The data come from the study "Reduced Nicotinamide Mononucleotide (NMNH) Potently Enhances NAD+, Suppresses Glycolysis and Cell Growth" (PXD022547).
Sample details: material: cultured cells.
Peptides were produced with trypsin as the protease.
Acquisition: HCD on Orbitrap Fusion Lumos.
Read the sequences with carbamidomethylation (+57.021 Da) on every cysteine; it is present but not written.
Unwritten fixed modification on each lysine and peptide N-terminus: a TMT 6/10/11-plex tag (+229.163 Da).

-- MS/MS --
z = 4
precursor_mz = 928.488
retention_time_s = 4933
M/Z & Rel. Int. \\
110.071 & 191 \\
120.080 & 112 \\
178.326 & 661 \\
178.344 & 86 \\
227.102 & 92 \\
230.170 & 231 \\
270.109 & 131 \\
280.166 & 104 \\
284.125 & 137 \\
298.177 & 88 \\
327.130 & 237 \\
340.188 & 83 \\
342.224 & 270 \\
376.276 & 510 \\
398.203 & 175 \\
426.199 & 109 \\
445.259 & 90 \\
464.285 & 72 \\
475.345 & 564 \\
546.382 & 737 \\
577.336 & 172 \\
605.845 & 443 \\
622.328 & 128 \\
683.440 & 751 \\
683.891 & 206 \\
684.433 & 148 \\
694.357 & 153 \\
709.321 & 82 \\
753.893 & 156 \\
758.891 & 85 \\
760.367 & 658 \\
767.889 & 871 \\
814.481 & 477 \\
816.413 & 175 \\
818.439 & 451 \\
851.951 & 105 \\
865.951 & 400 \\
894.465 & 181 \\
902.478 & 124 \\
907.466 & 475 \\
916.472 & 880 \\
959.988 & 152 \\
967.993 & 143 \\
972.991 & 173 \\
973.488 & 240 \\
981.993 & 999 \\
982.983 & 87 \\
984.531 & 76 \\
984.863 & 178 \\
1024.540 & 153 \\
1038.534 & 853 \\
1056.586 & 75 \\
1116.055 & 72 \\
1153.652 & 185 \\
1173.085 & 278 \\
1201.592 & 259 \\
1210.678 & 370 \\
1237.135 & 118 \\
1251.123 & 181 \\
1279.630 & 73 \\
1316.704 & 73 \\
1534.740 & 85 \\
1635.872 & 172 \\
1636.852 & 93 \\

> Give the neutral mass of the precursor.
First m/z − 1.00728, then × 4: 3709.923 Da.

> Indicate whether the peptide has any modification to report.
None.

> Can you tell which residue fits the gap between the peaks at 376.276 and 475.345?
The match is valine (V): gap 99.069, residue mass 99.068.

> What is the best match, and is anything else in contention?
SQAEDVRVEGSFPVTMLPGDGVGPELMHAVK
Conf.: confident, 99%

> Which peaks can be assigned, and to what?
[(110.07, "imm H"), (120.08, "imm F"), (227.10, "PE internal"), (230.17, "tag ion"), (270.11, "PGD internal"), (280.17, "PVT-H2O internal"), (284.13, "GPE internal"), (298.18, "PVT internal"), (327.13, "PGDG internal"), (340.19, "PEL internal"), (342.22, "y4^2+"), (376.28, "y1"), (426.20, "PGDGV internal"), (445.26, "b2"), (464.29, "y6^2+"), (475.35, "y2"), (546.38, "y3"), (577.34, "y8^2+"), (605.85, "y9^2+"), (622.33, "b9^2+"), (683.44, "y4"), (683.89, "y11^2+"), (694.36, "b11^2+"), (758.89, "b12-H2O^2+"), (760.37, "b5"), (767.89, "b12^2+"), (814.48, "y5"), (816.41, "b13^2+"), (818.44, "y14^2+"), (865.95, "b14^2+"), (907.47, "b15-H2O^2+"), (916.47, "b15^2+"), (972.99, "b16-H2O^2+"), (973.49, "b16-NH3^2+"), (981.99, "b16^2+"), (984.53, "y26^3+"), (984.86, "y26^3+ isotope"), (1038.53, "b17^2+"), (1153.65, "y8"), (1173.09, "b20^2+"), (1201.59, "b21^2+"), (1210.68, "y9"), (1251.12, "b22^2+"), (1279.63, "b23^2+"), (1635.87, "y14")]